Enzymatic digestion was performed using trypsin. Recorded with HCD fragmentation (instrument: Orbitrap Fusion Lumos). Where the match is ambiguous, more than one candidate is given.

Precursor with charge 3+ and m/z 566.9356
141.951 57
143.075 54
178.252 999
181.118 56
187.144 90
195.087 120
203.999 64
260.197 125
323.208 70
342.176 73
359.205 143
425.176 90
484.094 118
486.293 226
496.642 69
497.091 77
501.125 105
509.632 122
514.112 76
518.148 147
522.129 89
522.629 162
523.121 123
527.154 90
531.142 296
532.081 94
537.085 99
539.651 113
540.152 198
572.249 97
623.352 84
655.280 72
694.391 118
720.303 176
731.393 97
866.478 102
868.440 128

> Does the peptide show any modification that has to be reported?
Yes, as follows: carbamidomethylation on C7.

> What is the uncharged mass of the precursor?
Taking the proton mass 1.00728 off the m/z and then multiplying by 3 gives 1697.785 Da.

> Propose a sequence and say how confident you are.
HGETFTC(+57.02)TAAHPELK (99%)

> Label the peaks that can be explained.
b2 195.09; y2 260.20; b4 425.18; y4 486.29; b5 572.25; y5 623.35; b6-H2O 655.28; y6 694.39; b13 2+ 720.30; y8 866.48

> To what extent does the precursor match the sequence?
Using the theoretical m/z of 566.9350, one obtains an error of +1.1 ppm.

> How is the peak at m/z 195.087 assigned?
The peak at m/z 195.087 is b2: the first 2 residues (HG), charge 1+.

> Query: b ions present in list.
b2, b4, b5 and b13.

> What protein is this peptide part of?
Immunoglobulin alpha-2 heavy chain (P0DOX2), residues 300 to 314 (not unique: other genes encoding it, 1).